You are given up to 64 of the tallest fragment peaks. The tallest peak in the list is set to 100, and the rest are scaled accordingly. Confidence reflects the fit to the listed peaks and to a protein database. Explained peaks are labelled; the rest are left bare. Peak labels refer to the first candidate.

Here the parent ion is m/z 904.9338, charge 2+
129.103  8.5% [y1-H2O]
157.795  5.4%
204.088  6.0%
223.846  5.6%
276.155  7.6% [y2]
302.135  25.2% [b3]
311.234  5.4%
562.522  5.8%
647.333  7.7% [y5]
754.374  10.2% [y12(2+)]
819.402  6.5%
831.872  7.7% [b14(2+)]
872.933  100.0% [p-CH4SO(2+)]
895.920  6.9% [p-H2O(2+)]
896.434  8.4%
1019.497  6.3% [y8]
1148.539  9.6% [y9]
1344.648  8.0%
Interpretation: TAEVM[Oxidation]IEKEDNEKEK
Probability correct: 90%
Alternatives: none in contention
Theoretical neutral mass: 1807.8510 Da; Precursor error: +1.2 ppm; Explained intensity: 79%; Bonds covered: 6 of 14; Precursor neutral mass: 1807.853 Da; Order not shown by the fragments: T1-E3, V4-I6, K8-D10, N11-K13

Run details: The proteins had been digested by trypsin.